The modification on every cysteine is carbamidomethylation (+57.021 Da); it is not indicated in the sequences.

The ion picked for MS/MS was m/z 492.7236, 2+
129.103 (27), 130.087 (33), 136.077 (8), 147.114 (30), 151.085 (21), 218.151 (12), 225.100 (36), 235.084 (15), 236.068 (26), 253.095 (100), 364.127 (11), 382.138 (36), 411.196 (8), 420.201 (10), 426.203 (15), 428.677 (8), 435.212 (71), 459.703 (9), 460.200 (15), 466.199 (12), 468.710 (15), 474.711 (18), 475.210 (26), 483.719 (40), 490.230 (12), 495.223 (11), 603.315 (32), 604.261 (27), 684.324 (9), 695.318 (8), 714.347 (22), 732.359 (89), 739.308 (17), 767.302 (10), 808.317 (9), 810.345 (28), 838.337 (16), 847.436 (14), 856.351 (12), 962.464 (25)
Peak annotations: -
Call: not identified

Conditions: The proteins underwent trypsin digestion. Instrument = Orbitrap Exploris 480; fragmentation = HCD.